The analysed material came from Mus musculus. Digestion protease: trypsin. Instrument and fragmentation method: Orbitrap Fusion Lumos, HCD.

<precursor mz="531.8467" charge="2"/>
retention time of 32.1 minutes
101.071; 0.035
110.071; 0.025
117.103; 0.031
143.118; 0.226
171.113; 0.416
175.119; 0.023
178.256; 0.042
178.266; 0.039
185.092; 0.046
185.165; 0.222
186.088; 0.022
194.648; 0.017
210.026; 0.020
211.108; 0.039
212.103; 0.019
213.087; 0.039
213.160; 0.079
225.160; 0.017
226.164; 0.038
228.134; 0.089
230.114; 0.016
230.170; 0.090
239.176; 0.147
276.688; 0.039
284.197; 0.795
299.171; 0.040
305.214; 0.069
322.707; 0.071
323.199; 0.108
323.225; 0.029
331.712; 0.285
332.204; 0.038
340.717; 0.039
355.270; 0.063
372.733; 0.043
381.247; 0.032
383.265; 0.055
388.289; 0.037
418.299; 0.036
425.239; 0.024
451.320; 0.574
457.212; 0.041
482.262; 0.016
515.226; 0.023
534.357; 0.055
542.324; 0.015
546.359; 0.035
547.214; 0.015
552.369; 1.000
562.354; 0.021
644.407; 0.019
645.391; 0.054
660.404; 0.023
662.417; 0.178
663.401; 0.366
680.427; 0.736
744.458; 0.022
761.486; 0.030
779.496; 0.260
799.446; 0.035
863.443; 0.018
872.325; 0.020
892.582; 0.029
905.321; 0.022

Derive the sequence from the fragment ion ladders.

From precursor m/z 531.8467 and charge 2+, the neutral mass comes to 1061.679 Da.

The y ions, taken from the C-terminus, build up from water plus a proton (19.018):
y1 451.320: +432.302 = K(+304.21)
y2 552.369: +101.049 = T
y3 680.427: +128.058 = Q
y4 779.496: +99.069 = V
y5 892.582: +113.086 = L/I
The last y ion falls 170.10 short of MH+, which corresponds to a gap, perhaps A + V, or G + L/I

b series, N-terminal end first, starting from the mass of a proton (1.007):
b2 171.113: +170.106 = a gap, perhaps A + V, or G + L/I
b3 284.197: +113.084 = L/I
b4 383.265: +99.068 = V
Step from the last b ion to MH+ less water: 661.41 = an open gap

These steps get as far as [170.106 Da]LVQTK(+304.21), leaving the gaps open. I and L are not distinguished.

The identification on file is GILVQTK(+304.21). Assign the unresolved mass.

170.106 = GI (calculated 170.106)
Peptide mass: 1061.677 Da (calculated).

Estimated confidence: 0.98
What each peak is: 451.320: y1; 552.369: y2; 680.427: y3; 779.496: y4; 892.582: y5; 171.113: b2; 284.197: b3; 383.265: b4; 534.357: y2-H2O; 662.417: y3-H2O; 663.401: y3-NH3; 761.486: y4-H2O; 381.247: y4-H2O++; 143.118: a2; 355.270: a4; 185.165: LV-CO internal; 212.103: QT-H2O internal; 213.160: LV internal; 228.134: VQ internal; 230.114: QT internal; 101.071: immonium Q; 305.214: cleaved tag